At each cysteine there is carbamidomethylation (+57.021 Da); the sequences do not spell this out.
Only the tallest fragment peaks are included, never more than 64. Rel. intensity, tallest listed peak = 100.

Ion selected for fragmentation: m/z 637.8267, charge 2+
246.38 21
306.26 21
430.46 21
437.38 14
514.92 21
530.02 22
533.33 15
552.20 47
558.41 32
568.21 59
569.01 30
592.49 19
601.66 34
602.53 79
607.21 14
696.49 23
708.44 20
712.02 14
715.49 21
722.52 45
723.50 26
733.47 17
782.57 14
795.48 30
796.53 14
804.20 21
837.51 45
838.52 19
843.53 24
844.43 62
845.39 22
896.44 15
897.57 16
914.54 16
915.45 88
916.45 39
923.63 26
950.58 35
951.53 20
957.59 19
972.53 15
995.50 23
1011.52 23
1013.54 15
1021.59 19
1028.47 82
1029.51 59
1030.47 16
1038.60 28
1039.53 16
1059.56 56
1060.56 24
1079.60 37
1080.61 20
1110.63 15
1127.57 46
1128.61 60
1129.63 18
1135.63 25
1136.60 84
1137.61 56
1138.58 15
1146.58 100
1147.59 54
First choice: KSSEFYWTVK
Estimated confidence: 98%
Modifications: none | Calculated mass: 1273.6343 Da | Intensity explained: 22% | Cleavages seen: 8 of 9 | Source protein: Larval serum protein 1 beta chain (Lsp1beta, P11996) | Species: Drosophila melanogaster | Measured neutral mass: 1273.639 Da
Peak labels:
1146.58 y9
1128.61 b9
1059.56 y8
1147.59 y9 M+1
843.53 y6
1060.56 y8 M+1
1011.52 b8-H2O
696.49 y5
246.38 y2
1129.63 b9 M+1
1110.63 b9-H2O
533.33 y4
972.53 y7

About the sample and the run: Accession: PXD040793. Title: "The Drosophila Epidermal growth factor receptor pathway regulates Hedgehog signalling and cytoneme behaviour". The sample was sourced from Drosophila melanogaster. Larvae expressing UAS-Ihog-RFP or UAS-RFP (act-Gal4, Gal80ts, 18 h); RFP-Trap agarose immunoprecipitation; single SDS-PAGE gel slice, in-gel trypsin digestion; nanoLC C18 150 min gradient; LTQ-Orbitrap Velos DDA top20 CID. Experimental condition: material: whole larvae; genotype: act-Gal4, Gal80ts > UAS-Ihog-RFP; treatment: RFP-Trap pull-down of Ihog-RFP; time: 18 h transgene expression; extract: RFP-Trap immunoprecipitate. Digestion enzyme: trypsin. The instrument in this experiment was LTQ Orbitrap Velos; ions were fragmented by CID. The fragment scans are low resolution (about ±0.5 m/z).